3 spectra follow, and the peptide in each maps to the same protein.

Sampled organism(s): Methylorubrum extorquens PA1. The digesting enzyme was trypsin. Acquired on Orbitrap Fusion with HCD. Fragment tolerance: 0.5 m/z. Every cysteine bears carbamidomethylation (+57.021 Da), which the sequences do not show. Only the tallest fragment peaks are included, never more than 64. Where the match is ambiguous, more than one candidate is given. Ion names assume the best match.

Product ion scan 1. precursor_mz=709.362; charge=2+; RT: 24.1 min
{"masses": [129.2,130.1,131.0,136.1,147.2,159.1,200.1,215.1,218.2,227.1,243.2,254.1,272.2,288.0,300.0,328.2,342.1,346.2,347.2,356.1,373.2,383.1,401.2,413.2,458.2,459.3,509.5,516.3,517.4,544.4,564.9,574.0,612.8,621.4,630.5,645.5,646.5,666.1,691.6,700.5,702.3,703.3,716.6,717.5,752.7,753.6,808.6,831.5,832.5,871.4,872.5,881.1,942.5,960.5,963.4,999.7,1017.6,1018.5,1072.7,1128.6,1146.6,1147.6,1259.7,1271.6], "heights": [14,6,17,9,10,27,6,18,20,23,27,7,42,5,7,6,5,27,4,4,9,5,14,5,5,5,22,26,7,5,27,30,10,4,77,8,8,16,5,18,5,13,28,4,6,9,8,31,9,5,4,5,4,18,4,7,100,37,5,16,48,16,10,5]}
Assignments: 129.2 y1-H2O+, 131.0 a2+, 147.2 y1+, 159.1 b2+, 200.1 y2-H2O+, 218.2 y2+, 254.1 b3-H2O+, 272.2 b3+, 328.2 y3-H2O+, 346.2 y3+, 373.2 a4+, 383.1 b4-H2O+, 401.2 b4+, 458.2 b5+, 459.3 y4+, 509.5 y10++, 516.3 y5+, 517.4 y5+ 13C, 564.9 y11-H2O++, 574.0 y11++, 621.4 y12-H2O++, 630.5 y12++, 645.5 y6+, 666.1 y13++, 700.5 precursor-H2O++, 702.3 b7+, 716.6 y7+, 717.5 y7+ 13C, 831.5 y8+, 832.5 y8+ 13C, 942.5 y9-H2O+, 960.5 y9+, 999.7 y10-H2O+, 1017.6 y10+, 1018.5 y10+ 13C, 1128.6 y11-H2O+, 1146.6 y11+, 1147.6 y11+ 13C, 1259.7 y12+, 1271.6 b13+
Peptide: SALEGEDAEGIKAK, probability 99%

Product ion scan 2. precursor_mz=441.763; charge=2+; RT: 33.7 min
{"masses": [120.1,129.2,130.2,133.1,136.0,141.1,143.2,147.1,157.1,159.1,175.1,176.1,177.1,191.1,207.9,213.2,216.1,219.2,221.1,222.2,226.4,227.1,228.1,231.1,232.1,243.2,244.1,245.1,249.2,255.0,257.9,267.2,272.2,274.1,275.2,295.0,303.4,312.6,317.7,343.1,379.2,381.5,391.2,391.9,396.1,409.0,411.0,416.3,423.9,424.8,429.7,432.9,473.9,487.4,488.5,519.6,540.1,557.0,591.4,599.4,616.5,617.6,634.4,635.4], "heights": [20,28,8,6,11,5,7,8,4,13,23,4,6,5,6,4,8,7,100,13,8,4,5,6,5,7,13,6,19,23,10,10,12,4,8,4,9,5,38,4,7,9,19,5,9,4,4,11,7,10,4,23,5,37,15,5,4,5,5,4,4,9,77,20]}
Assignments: 120.1 imm. F, 157.1 y1-H2O+, 175.1 y1+, 221.1 a2+, 231.1 b2-H2O+, 244.1 y4++, 249.2 b2+, 303.4 y2+, 317.7 y5++, 391.2 y6++, 396.1 b3+, 416.3 y3+, 432.9 precursor-H2O++, 487.4 y4+, 488.5 y4+ 13C, 634.4 y5+, 635.4 y5+ 13C
Peptide: TFFAIKR, probability 99%

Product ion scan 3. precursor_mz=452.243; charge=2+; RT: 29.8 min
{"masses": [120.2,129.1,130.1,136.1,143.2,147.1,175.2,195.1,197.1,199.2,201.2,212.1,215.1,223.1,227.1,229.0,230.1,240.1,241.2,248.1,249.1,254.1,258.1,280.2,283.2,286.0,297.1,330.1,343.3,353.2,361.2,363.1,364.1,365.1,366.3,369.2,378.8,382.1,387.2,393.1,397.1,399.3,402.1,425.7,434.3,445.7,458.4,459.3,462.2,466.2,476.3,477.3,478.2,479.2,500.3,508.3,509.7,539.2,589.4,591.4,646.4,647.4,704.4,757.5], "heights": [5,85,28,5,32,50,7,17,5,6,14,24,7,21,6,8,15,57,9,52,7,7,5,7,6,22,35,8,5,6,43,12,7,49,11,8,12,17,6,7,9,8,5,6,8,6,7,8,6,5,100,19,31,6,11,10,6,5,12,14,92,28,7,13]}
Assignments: 129.1 y1-H2O+, 147.1 y1+, 230.1 a2+ or y2-H2O+, 240.1 b2-H2O+, 248.1 y2+, 258.1 b2+, 297.1 b3-H2O+, 343.3 y3-H2O+, 361.2 y3+, 378.8 y7-H2O++, 458.4 y4-H2O+, 459.3 y4-NH3+, 476.3 y4+, 477.3 y4+ 13C, 589.4 y5+, 646.4 y6+, 647.4 y6+ 13C, 757.5 b7+ or y7-NH3+
Peptide: EQGIDLTK, probability 99%

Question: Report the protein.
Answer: Chaperone protein DnaK (dnaK, A9W6R7).

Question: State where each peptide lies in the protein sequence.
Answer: TFFAIKR (65-71), EQGIDLTK (242-249), SALEGEDAEGIKAK (569-582).

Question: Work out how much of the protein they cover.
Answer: Residue count: 29 covered of 639 total (5%).